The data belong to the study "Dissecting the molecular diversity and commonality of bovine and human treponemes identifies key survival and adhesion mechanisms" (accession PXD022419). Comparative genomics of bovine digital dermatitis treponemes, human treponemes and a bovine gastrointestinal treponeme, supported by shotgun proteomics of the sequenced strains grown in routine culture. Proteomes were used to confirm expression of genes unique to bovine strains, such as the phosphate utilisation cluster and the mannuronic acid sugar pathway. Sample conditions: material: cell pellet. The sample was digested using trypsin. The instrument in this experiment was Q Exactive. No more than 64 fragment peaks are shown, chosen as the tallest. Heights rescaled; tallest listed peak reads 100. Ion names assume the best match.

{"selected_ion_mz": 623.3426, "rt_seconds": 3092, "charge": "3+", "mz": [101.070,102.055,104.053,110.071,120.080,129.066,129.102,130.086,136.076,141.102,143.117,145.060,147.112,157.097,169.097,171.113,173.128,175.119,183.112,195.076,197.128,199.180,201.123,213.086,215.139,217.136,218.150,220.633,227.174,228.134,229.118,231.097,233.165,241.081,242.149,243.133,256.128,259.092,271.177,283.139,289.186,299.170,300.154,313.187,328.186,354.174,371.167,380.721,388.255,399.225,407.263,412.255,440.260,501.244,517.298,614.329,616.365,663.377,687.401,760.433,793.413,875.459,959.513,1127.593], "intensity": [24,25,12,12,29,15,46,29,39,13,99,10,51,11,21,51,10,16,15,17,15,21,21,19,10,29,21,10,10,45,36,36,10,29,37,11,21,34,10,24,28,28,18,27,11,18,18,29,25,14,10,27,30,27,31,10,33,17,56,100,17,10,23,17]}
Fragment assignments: y1 at 147.11 | y2 at 218.15 | y3 at 289.19 | y4 at 388.26 | y5 at 517.30 | y6 at 616.37 | y7 at 687.40 | y10 at 959.51 | y12 at 1127.59 | b2 at 171.11 | b3 at 228.13 | b4 at 299.17 | b5 at 412.26 | y1-H2O at 129.10 | y1-NH3 at 130.09 | y2-NH3 at 201.12 | y3-H2O at 271.18 | y8-H2O(2+) at 399.23 | a2 at 143.12 | int GAL at 242.15 | int SPA at 256.13 | int AVE at 300.15 | int VEV at 328.19 | Imm-Q at 101.07 | Imm-E at 102.06
ID: AVGALIESPASGQAVEVAAK - 0.99
PTMs: none; Chemical formula: C81H138N22O28; Monoisotopic mass: 1867.0051 Da; Error: +0.5 ppm; Intensity explained: 49%; Source protein: Asparagine--tRNA ligase (asnS, A0AA87TEW4); Location: 76-95; Precursor neutral mass: 1867.006 Da
Further peaks fit a co-eluting peptide: EEIDPGQAFIK (2+), giving b2 at 259.09 | y3 at 407.26 | y6 at 663.38 | y7 at 760.43 | y8 at 875.46